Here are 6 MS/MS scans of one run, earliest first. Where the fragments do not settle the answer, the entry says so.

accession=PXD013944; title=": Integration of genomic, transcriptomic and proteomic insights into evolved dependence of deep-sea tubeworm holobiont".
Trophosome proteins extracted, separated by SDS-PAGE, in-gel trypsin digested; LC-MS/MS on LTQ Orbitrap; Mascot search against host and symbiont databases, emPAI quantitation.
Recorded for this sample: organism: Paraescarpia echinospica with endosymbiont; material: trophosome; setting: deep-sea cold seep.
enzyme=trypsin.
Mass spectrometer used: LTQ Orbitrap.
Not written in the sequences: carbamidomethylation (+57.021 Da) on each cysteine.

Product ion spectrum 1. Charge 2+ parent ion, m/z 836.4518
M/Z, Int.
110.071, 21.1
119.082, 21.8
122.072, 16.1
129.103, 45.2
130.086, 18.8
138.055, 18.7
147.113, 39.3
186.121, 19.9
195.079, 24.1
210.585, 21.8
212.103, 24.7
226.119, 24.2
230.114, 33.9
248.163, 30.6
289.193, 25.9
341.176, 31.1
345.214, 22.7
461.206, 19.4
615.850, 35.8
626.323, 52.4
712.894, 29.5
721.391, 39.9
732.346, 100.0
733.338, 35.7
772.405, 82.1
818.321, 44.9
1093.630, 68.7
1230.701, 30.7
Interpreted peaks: 147.113 y1 +K | 248.163 y2 +T | 626.323 y6 | 1093.630 y11 | 1230.701 y12 +H | 615.850 y12^2+ | 721.391 y14^2+ +PN | 230.114 b2 +TQ | 129.103 y1-18 | 130.086 y1-17 | 712.894 y14-17^2+ | 212.103 b2-18 | 226.119 int QP | 110.071 imm H
Peptide call: TQPNHGVLVVGYGTTK selected as M+1 [fairly confident]
Matched intensity: 51%
Order not shown by the fragments: T1-Q2, P3-N4, G6-V10, G11-T14

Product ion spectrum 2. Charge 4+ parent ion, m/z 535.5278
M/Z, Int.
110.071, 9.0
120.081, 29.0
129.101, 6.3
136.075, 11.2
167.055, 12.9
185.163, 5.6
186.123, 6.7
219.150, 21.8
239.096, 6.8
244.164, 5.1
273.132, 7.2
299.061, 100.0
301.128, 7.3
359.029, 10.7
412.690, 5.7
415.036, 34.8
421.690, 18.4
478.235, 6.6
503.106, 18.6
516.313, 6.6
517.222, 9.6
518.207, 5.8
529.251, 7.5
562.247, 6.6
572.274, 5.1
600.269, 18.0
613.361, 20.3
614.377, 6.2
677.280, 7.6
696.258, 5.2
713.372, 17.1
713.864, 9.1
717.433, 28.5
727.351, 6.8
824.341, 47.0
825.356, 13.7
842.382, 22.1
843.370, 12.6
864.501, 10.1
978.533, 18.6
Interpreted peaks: 516.313 y4 | 613.361 y5 +P | 301.128 b2 +HY | 529.251 b4 +LD | 600.269 b5 +A | 713.372 b6 +I | 273.132 a2 | 110.071 imm H | 120.081 imm F | 136.075 imm Y
Peptide call: HYLDAIGGGHFDNKPELVR selected as M+1 [leaning]

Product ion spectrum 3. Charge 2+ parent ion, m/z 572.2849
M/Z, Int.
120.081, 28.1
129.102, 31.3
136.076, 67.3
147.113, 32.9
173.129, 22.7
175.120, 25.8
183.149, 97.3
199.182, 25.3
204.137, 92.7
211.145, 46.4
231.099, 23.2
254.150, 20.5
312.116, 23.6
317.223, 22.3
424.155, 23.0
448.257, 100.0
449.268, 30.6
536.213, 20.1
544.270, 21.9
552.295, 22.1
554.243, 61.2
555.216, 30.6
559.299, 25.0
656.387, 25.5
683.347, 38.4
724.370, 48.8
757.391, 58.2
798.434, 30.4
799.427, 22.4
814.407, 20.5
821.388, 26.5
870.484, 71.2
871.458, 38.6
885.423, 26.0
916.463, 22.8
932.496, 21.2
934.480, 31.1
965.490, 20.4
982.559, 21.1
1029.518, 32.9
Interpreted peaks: 147.113 y1 +K | 204.137 y2 +G | 448.257 y4 +PF | 724.370 y6 +FE | 129.102 y1-18 | 254.150 b3-18 | 173.129 a2 | 424.155 int M[Oxidation]FE | 120.081 imm F
Peptide call: LSAM[Oxidation]FEPFGK selected as M+1 [leaning]

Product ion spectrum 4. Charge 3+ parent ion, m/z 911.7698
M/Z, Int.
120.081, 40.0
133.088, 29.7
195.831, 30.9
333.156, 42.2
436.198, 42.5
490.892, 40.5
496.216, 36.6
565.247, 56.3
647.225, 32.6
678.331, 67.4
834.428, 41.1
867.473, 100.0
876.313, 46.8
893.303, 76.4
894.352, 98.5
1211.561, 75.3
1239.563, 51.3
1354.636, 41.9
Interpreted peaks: 436.198 y3 +TCR | 565.247 y4 +E | 678.331 y5 +I | 834.428 y7 +GV | 1239.563 y11 | 333.156 b3 +NAF | 496.216 b4 +Y | 120.081 imm F
Peptide call: NAFYAQSGGVTAVINSSACGVIETCR selected as M+1 [fairly confident]
Matched intensity: 40%
Order not shown by the fragments: N1-F3, A5-N15, S16-C19, G20-V21, T24-R26

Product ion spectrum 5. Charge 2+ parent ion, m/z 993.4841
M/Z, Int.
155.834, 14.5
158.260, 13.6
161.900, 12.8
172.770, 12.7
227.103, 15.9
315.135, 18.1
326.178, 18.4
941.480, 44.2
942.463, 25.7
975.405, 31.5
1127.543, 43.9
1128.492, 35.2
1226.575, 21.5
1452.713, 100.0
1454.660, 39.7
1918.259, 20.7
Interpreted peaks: 941.480 y7 | 1127.543 y9 +AD | 1452.713 y12 +PEV | 227.103 int PE
Peptide call: VTSGSTPEVADFVDELYR selected as M+1 [tentative]

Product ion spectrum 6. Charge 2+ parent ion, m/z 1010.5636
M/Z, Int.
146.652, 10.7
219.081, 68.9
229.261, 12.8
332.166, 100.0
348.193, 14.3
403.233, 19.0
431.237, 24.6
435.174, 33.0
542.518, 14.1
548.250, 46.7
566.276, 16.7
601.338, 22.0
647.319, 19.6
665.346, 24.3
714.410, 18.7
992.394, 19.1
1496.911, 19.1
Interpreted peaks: 219.081 b2 +M[Oxidation]A | 332.166 b3 +L | 647.319 b6 +LMA
Peptide call: M[Oxidation]ALLMAKLSQIVRGEGGTK selected as M+1 [tentative]